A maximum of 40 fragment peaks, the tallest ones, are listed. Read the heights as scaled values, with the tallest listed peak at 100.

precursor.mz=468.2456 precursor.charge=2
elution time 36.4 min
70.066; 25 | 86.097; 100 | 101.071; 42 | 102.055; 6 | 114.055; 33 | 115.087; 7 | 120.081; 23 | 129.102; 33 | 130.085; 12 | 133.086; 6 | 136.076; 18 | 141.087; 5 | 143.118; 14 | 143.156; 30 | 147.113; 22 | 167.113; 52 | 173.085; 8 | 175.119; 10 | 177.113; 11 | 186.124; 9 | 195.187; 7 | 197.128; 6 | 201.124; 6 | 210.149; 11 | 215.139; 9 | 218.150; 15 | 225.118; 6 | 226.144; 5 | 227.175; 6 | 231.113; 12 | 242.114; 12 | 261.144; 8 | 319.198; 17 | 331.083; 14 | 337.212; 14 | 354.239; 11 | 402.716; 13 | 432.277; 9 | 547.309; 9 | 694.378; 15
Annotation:
Imm-L/I	86.10
Imm-Q	101.07
b1	114.06
Imm-F	120.08
y1-H2O	129.10
y1-NH3	130.09
y1	147.11
internal LT-H2O	197.13
y2-NH3	201.12
internal LT	215.14
y2	218.15
b2	242.11
y3	319.20
y7-H2O^2+	402.72
y5	547.31
y6	694.38
Peptide: [Acetyl]-AQFDLTAK
Confidence: confident, 99%
Alternatives: n/a
PTMs: acetylation on the N-terminus | Elemental formula: C42H66N10O14 | Matched intensity: 54% | Backbone bonds with an ion: 6 of 7 | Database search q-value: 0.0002 | Neutral mass: 934.477 Da

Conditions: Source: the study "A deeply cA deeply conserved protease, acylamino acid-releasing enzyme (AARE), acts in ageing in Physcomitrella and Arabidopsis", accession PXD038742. Conditions of this sample: organism: Physcomitrella patens. enzyme=trypsin. Spectra were acquired on Q Exactive.